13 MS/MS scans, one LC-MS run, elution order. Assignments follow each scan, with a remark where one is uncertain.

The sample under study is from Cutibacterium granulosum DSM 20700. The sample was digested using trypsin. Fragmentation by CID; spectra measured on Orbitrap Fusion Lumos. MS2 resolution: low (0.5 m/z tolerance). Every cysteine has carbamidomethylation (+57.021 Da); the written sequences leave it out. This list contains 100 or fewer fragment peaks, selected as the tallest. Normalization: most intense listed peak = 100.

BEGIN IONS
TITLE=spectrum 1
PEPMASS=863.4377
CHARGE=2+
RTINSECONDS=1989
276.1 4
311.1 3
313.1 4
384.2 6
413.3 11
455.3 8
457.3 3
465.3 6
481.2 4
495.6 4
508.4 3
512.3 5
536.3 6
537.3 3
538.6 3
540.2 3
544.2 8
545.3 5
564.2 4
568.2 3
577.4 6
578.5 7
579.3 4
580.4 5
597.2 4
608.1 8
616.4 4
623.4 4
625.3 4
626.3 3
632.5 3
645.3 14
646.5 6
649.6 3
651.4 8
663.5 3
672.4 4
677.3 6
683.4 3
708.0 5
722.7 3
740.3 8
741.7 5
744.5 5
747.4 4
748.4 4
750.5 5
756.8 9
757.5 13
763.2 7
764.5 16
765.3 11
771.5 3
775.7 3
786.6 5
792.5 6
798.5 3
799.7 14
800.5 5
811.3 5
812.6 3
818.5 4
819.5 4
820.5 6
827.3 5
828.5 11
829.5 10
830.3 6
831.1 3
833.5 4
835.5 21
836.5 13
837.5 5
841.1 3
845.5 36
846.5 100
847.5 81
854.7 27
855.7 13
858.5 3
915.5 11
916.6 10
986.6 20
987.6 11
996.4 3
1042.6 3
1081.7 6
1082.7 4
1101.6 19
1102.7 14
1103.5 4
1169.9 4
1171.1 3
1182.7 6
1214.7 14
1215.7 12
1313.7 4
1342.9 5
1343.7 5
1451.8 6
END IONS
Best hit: ALQAQIDAGNVTMHTR
Match confidence: confident, 99%
Annotated peaks: parent-H2O++ = 854.7, y9+ = 986.6, y10+ = 1101.6, y10+ isotope = 1102.7, y11+ = 1214.7, y5+ = 645.3, y11+ isotope = 1215.7, y8+ = 915.5, y9+ isotope = 987.6, y3+ = 413.3, b7+ = 740.3, y4+ = 544.2, y5+ isotope = 646.5, b4+ = 384.2, b12+ = 1182.7, b11+ = 1081.7, y6+ = 744.5, b5+ = 512.3, b11+ isotope = 1082.7, b13+ = 1313.7, y14++ = 771.5, y7+ = 858.5

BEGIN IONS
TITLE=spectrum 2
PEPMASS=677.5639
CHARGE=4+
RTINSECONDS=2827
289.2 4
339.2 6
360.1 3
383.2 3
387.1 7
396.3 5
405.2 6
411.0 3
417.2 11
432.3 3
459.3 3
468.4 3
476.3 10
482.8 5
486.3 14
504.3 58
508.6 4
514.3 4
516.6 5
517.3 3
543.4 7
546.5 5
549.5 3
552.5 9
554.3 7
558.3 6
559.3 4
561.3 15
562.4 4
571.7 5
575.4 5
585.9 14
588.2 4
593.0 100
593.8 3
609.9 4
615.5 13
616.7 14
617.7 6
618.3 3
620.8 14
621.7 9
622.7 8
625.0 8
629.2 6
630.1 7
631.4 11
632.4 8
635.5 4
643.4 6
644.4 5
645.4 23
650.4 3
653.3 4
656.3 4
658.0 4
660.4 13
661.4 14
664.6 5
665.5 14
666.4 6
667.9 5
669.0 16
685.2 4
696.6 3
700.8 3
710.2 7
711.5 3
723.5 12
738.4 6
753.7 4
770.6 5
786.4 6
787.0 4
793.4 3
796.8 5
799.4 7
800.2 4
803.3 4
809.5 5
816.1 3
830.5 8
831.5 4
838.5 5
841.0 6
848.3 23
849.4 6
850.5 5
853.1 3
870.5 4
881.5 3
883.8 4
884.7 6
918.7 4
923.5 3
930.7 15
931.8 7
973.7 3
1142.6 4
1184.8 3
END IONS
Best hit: YDHMSTIPGLFVGGEASNNYHGANR
Match confidence: confident, 98%
Annotated peaks: b7+ = 848.3, y12++ = 645.4, y18++ = 930.7, y18+++ = 620.8, y11++ = 616.7, y14++ = 723.5, y4+ = 417.2, y10++ = 552.5, y5+ = 554.3, b7+ isotope = 849.4, y2+ = 289.2, y3+ = 360.1

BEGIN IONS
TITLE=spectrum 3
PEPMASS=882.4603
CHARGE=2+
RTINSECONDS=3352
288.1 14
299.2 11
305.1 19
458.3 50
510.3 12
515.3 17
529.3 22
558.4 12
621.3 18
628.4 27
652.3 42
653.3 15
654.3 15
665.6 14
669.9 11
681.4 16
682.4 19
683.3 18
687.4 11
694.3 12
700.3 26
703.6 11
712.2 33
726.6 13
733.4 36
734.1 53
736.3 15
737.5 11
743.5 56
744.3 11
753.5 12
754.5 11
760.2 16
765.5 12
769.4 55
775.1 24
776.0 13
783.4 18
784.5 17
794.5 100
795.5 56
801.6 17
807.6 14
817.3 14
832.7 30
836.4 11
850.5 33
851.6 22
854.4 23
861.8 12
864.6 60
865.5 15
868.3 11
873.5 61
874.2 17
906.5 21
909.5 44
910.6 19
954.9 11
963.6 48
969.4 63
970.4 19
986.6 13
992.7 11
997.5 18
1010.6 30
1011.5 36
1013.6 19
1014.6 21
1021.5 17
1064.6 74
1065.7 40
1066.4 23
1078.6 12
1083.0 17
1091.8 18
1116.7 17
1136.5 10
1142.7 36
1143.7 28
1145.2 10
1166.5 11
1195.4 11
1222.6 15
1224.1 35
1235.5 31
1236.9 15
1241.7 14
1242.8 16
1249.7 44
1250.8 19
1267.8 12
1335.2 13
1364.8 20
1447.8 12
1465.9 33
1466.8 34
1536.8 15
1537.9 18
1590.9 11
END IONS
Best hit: VQATDGQTGYDVAGLLR
Match confidence: fairly confident, 90%
Annotated peaks: y10+ = 1064.6, parent-H2O++ = 873.5, y7+ = 743.5, y4+ = 458.3, y9+ = 963.6, y12+ = 1249.7, y10+ isotope = 1065.7, y14++ = 733.4, y14+ isotope = 1466.8, y14+ = 1465.9, b12+ = 1235.5, y6+ = 628.4, b7+ = 700.3, y5+ = 529.3, y8+ = 906.5, y13+ = 1364.8, y12+ isotope = 1250.8, b7-H2O+ = 682.4, y15+ isotope = 1537.9, b8-H2O+ = 783.4, b5+ = 515.3, b8+ = 801.6, b10+ = 1021.5, y15+ = 1536.8, b3+ = 299.2, y7+ isotope = 744.3, b11+ = 1136.5

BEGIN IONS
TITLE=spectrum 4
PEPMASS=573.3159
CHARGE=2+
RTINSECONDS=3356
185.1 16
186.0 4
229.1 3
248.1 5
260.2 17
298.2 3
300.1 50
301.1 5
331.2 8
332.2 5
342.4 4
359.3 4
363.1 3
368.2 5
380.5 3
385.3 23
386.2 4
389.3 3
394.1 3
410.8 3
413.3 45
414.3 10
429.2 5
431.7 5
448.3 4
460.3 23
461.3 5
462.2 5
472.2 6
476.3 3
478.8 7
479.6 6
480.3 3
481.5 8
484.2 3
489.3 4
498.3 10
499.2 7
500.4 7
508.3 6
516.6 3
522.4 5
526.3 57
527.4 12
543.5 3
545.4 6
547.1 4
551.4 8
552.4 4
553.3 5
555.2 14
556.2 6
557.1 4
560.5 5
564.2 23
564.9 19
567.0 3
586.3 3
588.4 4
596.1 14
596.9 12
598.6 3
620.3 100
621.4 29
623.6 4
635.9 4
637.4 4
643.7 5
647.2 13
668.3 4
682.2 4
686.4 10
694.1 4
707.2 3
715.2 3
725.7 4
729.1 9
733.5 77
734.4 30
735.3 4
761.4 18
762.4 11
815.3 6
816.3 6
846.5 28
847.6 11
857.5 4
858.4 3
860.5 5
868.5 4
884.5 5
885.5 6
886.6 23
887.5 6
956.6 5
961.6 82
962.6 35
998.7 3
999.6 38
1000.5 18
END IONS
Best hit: ALDLICEAIK
Match confidence: confident, 99%
Annotated peaks: y5+ = 620.3, y8+ = 961.6, y6+ = 733.5, b5+ = 526.3, b3+ = 300.1, b4+ = 413.3, b9+ = 999.6, y8+ isotope = 962.6, y6+ isotope = 734.4, y5+ isotope = 621.4, y7+ = 846.5, y4+ = 460.3, parent-H2O++ = 564.2, a4+ = 385.3, b8+ = 886.6, b9+ isotope = 1000.5, y2+ = 260.2, b2+ = 185.1, b5+ isotope = 527.4, y7+ isotope = 847.6, a5+ = 498.3, b6+ = 686.4, b4+ isotope = 414.3, y3+ = 331.2, b8+ isotope = 887.5, b5-H2O+ = 508.3, y4+ isotope = 461.3, b6-H2O+ = 668.3, b8-H2O+ = 868.5

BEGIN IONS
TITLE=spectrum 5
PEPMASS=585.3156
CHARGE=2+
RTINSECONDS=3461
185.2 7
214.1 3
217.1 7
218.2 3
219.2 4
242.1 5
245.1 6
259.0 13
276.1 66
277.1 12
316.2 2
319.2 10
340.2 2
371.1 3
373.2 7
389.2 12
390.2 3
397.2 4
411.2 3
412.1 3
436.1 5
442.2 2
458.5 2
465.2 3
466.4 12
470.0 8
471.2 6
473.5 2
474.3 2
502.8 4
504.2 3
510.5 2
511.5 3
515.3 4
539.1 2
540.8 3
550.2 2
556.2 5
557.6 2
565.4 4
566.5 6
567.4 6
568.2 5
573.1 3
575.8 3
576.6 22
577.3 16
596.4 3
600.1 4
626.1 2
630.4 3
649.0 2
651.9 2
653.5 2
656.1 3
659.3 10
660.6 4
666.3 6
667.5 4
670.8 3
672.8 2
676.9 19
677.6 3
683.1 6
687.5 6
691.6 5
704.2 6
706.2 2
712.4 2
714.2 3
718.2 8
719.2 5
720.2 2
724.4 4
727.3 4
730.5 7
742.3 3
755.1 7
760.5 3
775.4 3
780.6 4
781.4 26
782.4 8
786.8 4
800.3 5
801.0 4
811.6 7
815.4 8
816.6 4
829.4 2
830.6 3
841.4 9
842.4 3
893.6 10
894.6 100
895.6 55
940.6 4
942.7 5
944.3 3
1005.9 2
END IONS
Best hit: FQLN[Deamidated]TVFTAK
Match confidence: confident, 98%
Annotated peaks: y8+ = 894.6, b2+ = 276.1, y8+ isotope = 895.6, y7+ = 781.4, parent-H2O++ = 576.6, b2-NH3+ = 259.0, y4+ = 466.4, b3+ = 389.2, y3+ = 319.2, y7+ isotope = 782.4, y5+ = 565.4, b3+ isotope = 390.2, b3-H2O+ = 371.1, b4+ = 504.2

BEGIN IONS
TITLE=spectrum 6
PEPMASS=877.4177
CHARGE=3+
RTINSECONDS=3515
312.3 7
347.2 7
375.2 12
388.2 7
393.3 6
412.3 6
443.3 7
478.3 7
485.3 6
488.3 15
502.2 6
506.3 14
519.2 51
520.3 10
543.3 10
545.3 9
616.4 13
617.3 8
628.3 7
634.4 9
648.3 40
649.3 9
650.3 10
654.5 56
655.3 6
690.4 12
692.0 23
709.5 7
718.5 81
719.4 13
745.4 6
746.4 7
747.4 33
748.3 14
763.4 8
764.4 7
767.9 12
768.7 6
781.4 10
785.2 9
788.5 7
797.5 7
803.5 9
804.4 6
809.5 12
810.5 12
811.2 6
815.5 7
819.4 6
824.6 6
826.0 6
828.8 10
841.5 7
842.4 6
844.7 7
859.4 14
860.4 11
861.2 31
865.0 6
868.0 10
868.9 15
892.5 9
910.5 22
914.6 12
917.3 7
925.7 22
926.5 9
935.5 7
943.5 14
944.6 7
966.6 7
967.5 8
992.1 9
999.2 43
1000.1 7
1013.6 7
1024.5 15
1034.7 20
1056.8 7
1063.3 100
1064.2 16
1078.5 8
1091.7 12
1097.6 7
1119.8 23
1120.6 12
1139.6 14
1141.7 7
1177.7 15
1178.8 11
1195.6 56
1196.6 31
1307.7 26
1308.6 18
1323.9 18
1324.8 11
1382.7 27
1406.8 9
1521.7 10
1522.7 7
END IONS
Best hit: SASFIGAFEN[Deamidated]AVKPADGGYVEPSCR
Match confidence: fairly confident, 90%
Annotated peaks: y20++ = 1063.3, y13++ = 718.5, b12+ = 1195.6, y12++ = 654.5, y4+ = 519.2, y18++ = 999.2, y5+ = 648.3, y6+ = 747.4, b18++ or y16++ = 861.2, b12+ isotope = 1196.6, y12+ = 1307.7, y21++ = 1119.8, b9+ or y7+ = 910.5, y17++ = 925.7, y19++ = 1034.7, y12+ isotope = 1308.6, y9+ = 1024.5, b5-H2O+ = 488.3, b5+ = 506.3, y6+ isotope = 748.3, y10+ = 1139.6, b7-H2O+ = 616.4, y14++ = 767.9, b8+ = 781.4, y4+ isotope = 520.3, b20++ = 992.1, y5+ isotope = 649.3, b9-H2O+ or y7-H2O+ = 892.5, b7+ = 634.4, b6-H2O+ = 545.3, y15++ = 803.5, b11-H2O+ = 1078.5, b8-H2O+ = 763.4, y8+ = 967.5, b15++ = 746.4, a5+ = 478.3, b4+ = 393.3, y4-NH3+ = 502.2

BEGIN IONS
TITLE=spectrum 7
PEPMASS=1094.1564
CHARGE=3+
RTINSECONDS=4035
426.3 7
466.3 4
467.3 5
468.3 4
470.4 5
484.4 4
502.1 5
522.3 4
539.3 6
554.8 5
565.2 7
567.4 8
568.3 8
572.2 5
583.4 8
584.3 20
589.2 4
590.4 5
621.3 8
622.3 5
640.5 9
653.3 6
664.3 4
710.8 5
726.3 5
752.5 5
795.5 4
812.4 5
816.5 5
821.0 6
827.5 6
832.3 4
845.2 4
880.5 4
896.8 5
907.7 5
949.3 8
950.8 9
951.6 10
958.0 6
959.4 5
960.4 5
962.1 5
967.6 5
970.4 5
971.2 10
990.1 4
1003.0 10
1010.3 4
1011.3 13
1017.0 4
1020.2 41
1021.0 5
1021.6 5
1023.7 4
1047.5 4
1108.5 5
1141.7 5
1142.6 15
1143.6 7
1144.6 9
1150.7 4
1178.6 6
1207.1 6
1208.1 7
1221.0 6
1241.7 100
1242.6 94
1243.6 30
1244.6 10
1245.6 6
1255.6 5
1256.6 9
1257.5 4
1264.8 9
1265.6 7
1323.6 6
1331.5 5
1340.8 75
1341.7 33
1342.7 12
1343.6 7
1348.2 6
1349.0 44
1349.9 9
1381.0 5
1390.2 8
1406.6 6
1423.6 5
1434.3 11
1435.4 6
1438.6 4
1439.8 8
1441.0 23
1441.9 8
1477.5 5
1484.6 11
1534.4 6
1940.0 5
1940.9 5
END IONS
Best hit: ESALTVGGM[Oxidation]SAEDFDKWVVPADMTHPSAAED via the M+1 peak
Match confidence: fairly confident, 90%
Annotated peaks: y12+ = 1241.7, y12+ isotope = 1242.6, y13+ = 1340.8, b19++ = 1020.2, y13+ isotope = 1341.7, b19-H2O++ = 1011.3, b13+ = 1264.8, y11+ = 1144.6, b7-H2O+ = 640.5, b10+ = 949.3, y12++ = 621.3, y14+ = 1439.8, y8+ = 827.5, y7+ = 726.3, b18+ = 1940.0, b18+ isotope = 1940.9, b5-H2O+ = 484.4

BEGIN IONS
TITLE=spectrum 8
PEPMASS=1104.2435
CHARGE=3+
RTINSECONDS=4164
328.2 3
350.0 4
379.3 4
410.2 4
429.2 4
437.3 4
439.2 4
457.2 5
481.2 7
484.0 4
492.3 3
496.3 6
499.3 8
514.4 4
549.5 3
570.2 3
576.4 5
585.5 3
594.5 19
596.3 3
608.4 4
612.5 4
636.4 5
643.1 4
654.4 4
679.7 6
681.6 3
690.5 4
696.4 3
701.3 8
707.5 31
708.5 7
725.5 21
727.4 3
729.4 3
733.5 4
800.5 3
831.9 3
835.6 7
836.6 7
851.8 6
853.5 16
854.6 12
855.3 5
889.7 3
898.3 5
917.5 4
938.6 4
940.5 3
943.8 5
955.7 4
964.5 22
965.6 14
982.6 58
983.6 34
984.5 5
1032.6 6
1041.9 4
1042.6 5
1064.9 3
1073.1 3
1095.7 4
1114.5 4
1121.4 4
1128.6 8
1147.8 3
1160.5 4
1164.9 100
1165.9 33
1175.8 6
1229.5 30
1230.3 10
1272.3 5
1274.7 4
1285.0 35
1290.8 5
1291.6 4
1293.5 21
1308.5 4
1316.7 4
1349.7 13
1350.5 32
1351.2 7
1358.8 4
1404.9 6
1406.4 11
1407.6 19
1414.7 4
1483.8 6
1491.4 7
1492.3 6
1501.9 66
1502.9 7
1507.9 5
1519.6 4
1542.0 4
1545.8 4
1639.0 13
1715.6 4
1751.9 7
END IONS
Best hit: GATVGILLQEPPLTEDTTVRENVEEAVSDVK via the M+1 peak
Match confidence: leaning, 80%
Could also be: GATVGILLQEPPLTEDTTVREN[Deamidated]VEEAVSDVK, doubtful, 5%
Deamidation and a 13C precursor both add about 1 Da.
Annotated peaks for the leading candidate: y21++ = 1164.9, b15-H2O+ = 1501.9, b10+ = 982.6, b10+ isotope = 983.6, b8-H2O+ = 707.5, y22++ = 1229.5, b10-H2O+ = 964.5, b8+ = 725.5, y23++ = 1293.5, b7-H2O+ = 594.5, b9+ = 853.5, y24++ = 1349.7, y25++ = 1406.4, b6+ = 499.3, b9-H2O+ = 835.6, b8-H2O+ isotope = 708.5, y27++ = 1491.4, b7+ = 612.5, y7-H2O+ = 729.4

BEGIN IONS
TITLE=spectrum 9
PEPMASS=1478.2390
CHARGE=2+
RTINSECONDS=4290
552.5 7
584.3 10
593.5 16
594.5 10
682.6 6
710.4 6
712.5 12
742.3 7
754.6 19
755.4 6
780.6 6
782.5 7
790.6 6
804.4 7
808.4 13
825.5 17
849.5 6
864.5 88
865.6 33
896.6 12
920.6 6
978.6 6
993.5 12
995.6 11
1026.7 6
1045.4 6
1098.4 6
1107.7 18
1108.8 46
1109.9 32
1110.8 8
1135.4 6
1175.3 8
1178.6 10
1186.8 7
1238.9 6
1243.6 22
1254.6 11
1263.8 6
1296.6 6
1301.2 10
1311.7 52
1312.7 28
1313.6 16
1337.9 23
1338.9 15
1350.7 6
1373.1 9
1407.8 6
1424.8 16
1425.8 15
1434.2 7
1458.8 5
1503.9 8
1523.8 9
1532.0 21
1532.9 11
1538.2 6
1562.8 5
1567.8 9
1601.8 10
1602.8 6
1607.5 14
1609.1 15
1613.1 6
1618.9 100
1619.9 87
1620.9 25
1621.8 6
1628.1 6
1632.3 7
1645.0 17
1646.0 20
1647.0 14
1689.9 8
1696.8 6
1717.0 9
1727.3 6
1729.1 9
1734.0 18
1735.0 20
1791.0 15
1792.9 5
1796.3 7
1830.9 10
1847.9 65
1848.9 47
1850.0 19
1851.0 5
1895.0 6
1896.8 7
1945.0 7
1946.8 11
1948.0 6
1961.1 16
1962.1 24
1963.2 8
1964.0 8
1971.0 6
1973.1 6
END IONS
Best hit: AAGGVDIQILGIGGN[Deamidated]GHIGFNEPSSPFSSR
Match confidence: fairly confident, 95%
Annotated peaks: y15+ = 1618.9, y8+ = 864.5, y15+ isotope = 1619.9, y18+ = 1847.9, y12+ = 1311.7, y18+ isotope = 1848.9, b12+ = 1108.8, y8+ isotope = 865.6, b12+ isotope = 1109.9, y12+ isotope = 1312.7, y19+ isotope = 1962.1, b15+ = 1337.9, y24++ = 1243.6, b17+ = 1532.0, b18+ isotope = 1646.0, y16+ isotope = 1735.0, y10+ = 1107.7, y16+ = 1734.0, b9+ = 825.5, b18+ = 1645.0, y19+ = 1961.1, y13+ = 1424.8, y5+ = 593.5, b15+ isotope = 1338.9, y13+ isotope = 1425.8, y17+ = 1791.0, b9-NH3+ = 808.4, b8+ = 712.5, y9+ = 993.5, b11+ = 995.6, y11+ = 1254.6, b17+ isotope = 1532.9, y15-NH3+ = 1601.8, b7+ = 584.3, y18-NH3+ or b20-H2O+ = 1830.9, a17+ = 1503.9, b21-H2O+ = 1945.0, y23++ = 1186.8, y15-NH3+ isotope = 1602.8, b10-H2O+ = 920.6, b18-NH3+ = 1628.1, b11-NH3+ = 978.6

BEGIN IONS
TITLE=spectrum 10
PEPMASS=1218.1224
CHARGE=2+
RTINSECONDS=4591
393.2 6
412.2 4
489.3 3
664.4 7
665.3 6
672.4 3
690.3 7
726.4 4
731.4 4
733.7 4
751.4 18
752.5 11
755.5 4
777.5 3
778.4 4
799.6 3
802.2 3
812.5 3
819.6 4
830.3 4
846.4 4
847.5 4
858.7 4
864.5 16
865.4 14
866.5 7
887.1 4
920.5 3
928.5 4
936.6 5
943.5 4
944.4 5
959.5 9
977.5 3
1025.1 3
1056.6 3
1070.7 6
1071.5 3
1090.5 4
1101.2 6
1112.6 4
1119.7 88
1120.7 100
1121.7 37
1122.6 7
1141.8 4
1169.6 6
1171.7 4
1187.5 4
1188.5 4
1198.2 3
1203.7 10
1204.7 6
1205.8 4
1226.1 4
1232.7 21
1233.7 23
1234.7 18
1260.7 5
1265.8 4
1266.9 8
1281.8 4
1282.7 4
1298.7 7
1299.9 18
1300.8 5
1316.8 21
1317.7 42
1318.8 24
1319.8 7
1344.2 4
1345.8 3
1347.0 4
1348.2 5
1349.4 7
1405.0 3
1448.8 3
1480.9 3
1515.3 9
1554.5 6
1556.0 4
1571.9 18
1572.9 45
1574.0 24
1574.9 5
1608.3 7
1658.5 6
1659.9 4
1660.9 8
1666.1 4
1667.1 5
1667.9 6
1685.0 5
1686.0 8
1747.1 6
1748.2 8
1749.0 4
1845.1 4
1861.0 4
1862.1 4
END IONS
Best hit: FLQWDSSPELLPSALSGTISMR
Match confidence: confident, 99%
Annotated peaks: y11+ = 1119.7, b11+ = 1316.8, y12+ = 1232.7, y7+ = 751.4, y15+ = 1571.9, b7+ or y8+ = 864.5, y7+ isotope = 752.5, b10+ = 1203.7, y6+ = 664.4, b11-H2O+ = 1298.7, y3+ = 393.2, b10+ isotope = 1204.7, b15+ = 1685.0, y18+ = 1861.0, b7-NH3+ = 847.5, b8-H2O+ = 943.5, b9+ = 1090.5, y18+ isotope = 1862.1, b5-H2O+ = 672.4, y4-NH3+ = 489.3, y13+ = 1345.8

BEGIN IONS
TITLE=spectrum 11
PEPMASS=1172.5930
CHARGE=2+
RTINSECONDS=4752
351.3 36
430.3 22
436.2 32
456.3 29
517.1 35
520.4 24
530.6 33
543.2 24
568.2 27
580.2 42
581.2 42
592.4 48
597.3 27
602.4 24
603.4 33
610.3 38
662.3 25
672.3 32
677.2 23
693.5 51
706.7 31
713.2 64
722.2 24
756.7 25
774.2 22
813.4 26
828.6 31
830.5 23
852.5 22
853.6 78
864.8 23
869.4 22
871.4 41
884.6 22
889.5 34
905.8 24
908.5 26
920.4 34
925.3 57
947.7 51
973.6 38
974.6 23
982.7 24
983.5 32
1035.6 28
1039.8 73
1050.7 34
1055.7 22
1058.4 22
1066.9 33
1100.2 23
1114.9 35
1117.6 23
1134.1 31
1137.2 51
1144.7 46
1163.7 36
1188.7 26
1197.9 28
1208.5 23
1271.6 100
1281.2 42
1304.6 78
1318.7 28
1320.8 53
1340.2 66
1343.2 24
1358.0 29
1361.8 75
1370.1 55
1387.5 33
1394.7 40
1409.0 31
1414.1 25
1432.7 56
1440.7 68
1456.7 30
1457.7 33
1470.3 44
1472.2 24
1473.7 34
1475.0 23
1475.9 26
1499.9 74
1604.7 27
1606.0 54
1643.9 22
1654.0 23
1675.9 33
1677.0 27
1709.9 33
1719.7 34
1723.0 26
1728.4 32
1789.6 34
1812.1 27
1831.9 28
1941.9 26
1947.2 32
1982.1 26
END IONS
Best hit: NPDAAQAAMLNIVEEALDAMKK via the M+1 peak
Match confidence: leaning, 75%
Annotated peaks: y5+ = 592.4, b6-NH3+ = 580.2, y18++ = 973.6, y13+ = 1473.7, y13-NH3+ isotope = 1457.7, y15+ = 1675.9, b10+ = 983.5, y13-NH3+ = 1456.7, y15+ isotope = 1677.0, y14+ = 1604.7, b6+ = 597.3, b8-NH3+ = 722.2, b9-H2O+ = 852.5

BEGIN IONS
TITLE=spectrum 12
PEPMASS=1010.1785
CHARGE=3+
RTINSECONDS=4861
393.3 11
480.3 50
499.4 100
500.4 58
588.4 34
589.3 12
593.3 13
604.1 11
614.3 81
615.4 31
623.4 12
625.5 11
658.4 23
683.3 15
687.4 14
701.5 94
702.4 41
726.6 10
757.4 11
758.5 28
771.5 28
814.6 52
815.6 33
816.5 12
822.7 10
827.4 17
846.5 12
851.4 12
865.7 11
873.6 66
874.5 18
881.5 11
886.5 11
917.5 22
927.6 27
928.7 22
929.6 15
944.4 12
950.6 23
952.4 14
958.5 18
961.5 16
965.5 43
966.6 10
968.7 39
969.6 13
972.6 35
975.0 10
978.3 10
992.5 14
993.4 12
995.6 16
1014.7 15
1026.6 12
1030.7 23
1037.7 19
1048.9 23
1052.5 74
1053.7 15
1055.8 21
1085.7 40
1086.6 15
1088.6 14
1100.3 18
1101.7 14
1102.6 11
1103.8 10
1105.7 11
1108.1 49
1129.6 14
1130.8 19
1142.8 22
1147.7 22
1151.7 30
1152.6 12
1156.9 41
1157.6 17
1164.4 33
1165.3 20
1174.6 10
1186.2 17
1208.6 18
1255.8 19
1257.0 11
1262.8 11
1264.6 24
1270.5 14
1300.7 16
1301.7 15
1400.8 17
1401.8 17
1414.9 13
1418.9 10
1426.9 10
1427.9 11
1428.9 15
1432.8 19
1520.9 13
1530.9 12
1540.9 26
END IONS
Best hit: YPTQHVQ[Deamidated]SLDGTADLSGIGMAALLHYLR
Match confidence: doubtful, 25%
Could also be: YPTQ[Deamidated]HVQSLDGTADLSGIGMAALLHYLR, doubtful, 15%
These differ only in where the modification sits.
Annotated peaks for the leading candidate: y5+ = 701.5, b11++ = 614.3, y6+ = 814.6, b22++ = 1108.1, y5+ isotope = 702.4, y4+ = 588.4, b23++ = 1164.4, y13+ = 1401.8, y24++ = 1270.5, y4+ isotope = 589.3, b17++ = 886.5, b27++ = 1427.9, b6+ = 726.6

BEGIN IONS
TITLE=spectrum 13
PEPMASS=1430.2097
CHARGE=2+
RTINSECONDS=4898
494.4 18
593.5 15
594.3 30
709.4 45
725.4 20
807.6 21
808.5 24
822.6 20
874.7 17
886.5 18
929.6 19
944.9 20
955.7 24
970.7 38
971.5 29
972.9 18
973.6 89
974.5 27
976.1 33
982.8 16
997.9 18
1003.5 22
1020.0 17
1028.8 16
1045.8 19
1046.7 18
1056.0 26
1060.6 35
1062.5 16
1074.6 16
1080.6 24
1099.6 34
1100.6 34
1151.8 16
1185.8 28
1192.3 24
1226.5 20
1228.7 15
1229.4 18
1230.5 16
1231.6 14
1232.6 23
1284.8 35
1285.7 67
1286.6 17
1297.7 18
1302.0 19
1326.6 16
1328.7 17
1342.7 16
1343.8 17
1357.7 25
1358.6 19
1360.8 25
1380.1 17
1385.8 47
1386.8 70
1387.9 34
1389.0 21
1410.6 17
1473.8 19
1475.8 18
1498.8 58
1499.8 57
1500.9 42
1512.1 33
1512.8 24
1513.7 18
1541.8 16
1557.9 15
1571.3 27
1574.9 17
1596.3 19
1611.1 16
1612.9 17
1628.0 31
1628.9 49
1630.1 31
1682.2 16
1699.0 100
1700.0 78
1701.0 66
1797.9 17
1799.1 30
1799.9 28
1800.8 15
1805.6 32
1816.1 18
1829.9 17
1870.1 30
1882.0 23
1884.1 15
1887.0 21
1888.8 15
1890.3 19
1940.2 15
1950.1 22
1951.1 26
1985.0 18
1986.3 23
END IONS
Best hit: WVTN[Deamidated]EIMDAVAELTGQEYVDVFATR via the M+1 peak
Match confidence: tentative, 55%
Could also be: WVTNEIMDAVAELTGQEYVDVFATR via the M+2 peak, doubtful, 20%; WVTNEIMDAVAELTGQ[Deamidated]EYVDVFATR via the M+1 peak, doubtful, 15%
Deamidation and a 13C precursor both add about 1 Da.
Annotated peaks for the leading candidate: y15+ = 1699.0, b8-NH3+ = 973.6, y15+ isotope = 1700.0, y13+ = 1498.8, y13+ isotope = 1499.8, y12+ = 1385.8, y8+ = 970.7, y11+ = 1284.8, y9+ = 1099.6, y14+ = 1628.0, y8+ isotope = 971.5, b8-NH3+ isotope = 974.5, b12+ = 1360.8, y7+ = 807.6, b13+ = 1473.8, y4+ = 494.4, b14+ = 1574.9, y16+ = 1797.9, b12-NH3+ = 1343.8, b12-H2O+ = 1342.7, b17+ = 1888.8, b14-NH3+ = 1557.9, y5+ = 593.5